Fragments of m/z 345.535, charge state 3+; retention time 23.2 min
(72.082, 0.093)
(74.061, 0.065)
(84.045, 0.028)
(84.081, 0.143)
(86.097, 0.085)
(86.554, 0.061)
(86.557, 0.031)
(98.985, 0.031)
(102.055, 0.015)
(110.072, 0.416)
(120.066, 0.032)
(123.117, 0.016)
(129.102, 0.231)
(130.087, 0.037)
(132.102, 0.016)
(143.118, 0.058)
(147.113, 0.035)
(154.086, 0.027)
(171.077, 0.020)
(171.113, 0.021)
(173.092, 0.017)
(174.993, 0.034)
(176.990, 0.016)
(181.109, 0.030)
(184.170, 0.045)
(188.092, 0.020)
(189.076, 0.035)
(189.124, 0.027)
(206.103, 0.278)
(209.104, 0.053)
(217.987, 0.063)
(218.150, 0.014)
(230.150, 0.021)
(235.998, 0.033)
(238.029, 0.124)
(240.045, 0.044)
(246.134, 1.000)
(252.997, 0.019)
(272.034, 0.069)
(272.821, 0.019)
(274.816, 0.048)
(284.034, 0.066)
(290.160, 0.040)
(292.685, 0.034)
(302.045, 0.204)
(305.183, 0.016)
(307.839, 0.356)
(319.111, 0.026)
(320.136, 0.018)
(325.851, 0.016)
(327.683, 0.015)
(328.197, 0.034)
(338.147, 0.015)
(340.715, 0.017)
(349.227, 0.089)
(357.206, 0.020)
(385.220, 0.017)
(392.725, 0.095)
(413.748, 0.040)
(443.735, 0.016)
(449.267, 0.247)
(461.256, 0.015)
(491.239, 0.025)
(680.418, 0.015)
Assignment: HAEGPRRVL
ID confidence: 98%
Alternatives: -
Mods: none
Chemical formula: C44H75N17O12
Monoisotopic mass: 1033.5781 Da
Share of listed intensity explained: 24%
Species: Homo sapiens
Precursor neutral mass: 1033.583 Da
Peaks accounted for:
72.082: imm(V)
84.045: imm(E-H2O)
86.097: imm(L/I)
102.055: imm(E)
110.072: imm(H)
132.102: y1
181.109: a2
209.104: b2
320.136: b3-H2O
338.147: b3
340.715: y6-NH3++
349.227: y6++
413.748: y7++
443.735: b8-NH3++
449.267: y8++
680.418: y6-NH3

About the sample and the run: Sample source (organism): Homo sapiens. Sample details: strain: HAP1; material: cultured cells; extract: HLA class I immunopeptides (W6/32 immunoprecipitation). No protease was added before measurement. Recorded with HCD fragmentation (instrument: Q Exactive HF).